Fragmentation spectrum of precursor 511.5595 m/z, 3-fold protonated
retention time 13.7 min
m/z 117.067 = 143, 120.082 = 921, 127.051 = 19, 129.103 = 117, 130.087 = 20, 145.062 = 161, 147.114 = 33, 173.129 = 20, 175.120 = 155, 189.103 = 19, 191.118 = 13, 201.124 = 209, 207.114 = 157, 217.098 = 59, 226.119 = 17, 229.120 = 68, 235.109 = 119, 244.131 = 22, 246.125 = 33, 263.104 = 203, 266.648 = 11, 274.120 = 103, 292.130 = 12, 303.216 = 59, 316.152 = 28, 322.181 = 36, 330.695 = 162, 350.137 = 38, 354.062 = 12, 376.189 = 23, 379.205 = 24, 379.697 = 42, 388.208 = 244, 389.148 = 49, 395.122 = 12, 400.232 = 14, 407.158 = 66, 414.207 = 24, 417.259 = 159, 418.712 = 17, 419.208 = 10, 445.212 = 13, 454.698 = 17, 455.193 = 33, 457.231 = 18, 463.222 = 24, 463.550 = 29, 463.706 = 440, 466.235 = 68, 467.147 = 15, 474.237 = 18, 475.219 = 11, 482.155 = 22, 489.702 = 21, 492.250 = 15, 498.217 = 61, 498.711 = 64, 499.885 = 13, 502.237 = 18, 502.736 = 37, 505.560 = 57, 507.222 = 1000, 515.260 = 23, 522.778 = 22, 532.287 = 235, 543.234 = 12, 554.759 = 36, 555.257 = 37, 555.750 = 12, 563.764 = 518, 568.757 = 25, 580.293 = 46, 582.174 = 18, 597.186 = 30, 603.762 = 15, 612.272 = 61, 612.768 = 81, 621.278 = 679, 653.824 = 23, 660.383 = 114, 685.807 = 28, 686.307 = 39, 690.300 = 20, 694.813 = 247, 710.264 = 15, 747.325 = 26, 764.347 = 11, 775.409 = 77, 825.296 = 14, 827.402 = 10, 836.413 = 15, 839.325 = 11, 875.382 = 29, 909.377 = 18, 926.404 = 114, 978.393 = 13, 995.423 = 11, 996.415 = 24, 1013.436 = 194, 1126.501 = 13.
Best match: GSFDISC(+47.98)DKDNKR
Match probability: 90%
PTMs: trioxidation on C7; Calculated mass: 1531.6573 Da; Error: -0.4 ppm; Cleavages seen: 11 of 12; Neutral mass: 1531.657 Da
Marked peaks:
175.120  y1
303.216  y2
417.259  y3
532.287  y4
266.648  y4^2
660.383  y5
330.695  y5^2
775.409  y6
388.208  y6^2
926.404  y7
463.706  y7^2
1013.436  y8
507.222  y8^2
563.764  y9^2
621.278  y10^2
694.813  y11^2
145.062  b2
292.130  b3
407.158  b4
400.232  y3-17
515.260  y4-17
322.181  y5-17^2
379.205  y6-18^2
379.697  y6-17^2
909.377  y7-17
454.698  y7-18^2
455.193  y7-17^2
995.423  y8-18
996.415  y8-17
498.217  y8-18^2
498.711  y8-17^2
554.759  y9-18^2
612.272  y10-18^2
612.768  y10-17^2
685.807  y11-18^2
127.051  b2-18
274.120  b3-18
389.148  b4-18
502.237  b5-18
117.067  a2
505.560  precursor-18^3
173.129  int(IS-28)
201.124  int(IS)
207.114  int(SF-28)
217.098  int(SF-18)
229.120  int(DI)
235.109  int(SF)
244.131  int(DK)
263.104  int(FD)
316.152  int(DIS)
350.137  int(SFD)
354.062  int(SC(+47.98)D)
376.189  int(FDI)
395.122  int(C(+47.98)DK)
463.222  int(SFDI)
467.147  int(DISC(+47.98))
482.155  int(SC(+47.98)DK)
120.082  imm. F
555.257  y9-18^2+i
686.307  y11-18^2+i

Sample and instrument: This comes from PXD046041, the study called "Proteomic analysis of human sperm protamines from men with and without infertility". The sample comes from Homo sapiens. Hypotonic sperm lysis, reduction/alkylation, HCl acid extraction and TCA precipitation of protamines; SDS-PAGE protamine 1/2 bands digested with trypsin, chymotrypsin or elastase; nanoLC C18 30 min gradient, Orbitrap Fusion Lumos data-dependent MS/MS. Sample conditions: material: sperm; extract: acid-extracted protamines, gel bands of protamine 1 and 2. Digestion of the proteins employed trypsin. Recorded on Orbitrap Fusion Lumos.